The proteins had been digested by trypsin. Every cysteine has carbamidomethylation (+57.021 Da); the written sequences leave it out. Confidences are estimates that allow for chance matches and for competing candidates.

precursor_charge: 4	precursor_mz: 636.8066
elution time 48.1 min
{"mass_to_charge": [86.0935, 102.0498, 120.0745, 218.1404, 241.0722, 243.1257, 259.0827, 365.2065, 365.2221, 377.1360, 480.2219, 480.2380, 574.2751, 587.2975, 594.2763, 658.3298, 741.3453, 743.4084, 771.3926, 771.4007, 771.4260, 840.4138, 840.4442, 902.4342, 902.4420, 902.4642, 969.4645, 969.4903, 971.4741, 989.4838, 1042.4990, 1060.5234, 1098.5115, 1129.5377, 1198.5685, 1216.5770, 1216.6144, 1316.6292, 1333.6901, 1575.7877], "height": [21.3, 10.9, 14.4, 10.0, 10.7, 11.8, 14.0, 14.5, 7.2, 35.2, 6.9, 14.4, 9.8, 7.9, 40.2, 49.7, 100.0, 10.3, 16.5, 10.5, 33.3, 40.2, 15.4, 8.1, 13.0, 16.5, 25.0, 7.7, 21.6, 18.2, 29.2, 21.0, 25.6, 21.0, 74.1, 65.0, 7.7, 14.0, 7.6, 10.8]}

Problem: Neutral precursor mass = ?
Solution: Neutral mass = 4 × (m/z − 1.00728) = 2543.197 Da.

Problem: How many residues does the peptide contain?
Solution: The peptide is 23 residues long.

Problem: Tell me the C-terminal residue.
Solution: Lysine, symbol K.

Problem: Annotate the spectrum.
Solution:
86.0935 → Imm-L/I
365.2221 → y3
480.2380 → y4
574.2751 → b11^2
587.2975 → b5
594.2763 → y5
658.3298 → b6
741.3453 → y6
771.4260 → b7
840.4138 → y7
902.4420 → b17^2
902.4642 → b8
969.4645 → y8
971.4741 → b9-H2O
989.4838 → b9
1042.4990 → b10-H2O
1060.5234 → b10
1098.5115 → y9
1129.5377 → b11-H2O
1216.5770 → b12-H2O
1316.6292 → b13-NH3
1333.6901 → b13
1575.7877 → b15

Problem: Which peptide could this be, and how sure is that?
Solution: AQLHHAIMSASSVIEEVFNDFAK
Confidence: 0.99
Alternatives: none found

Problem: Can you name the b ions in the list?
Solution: b5, b6, b7, b8, b9, b10, b11, b13, b15 and b17.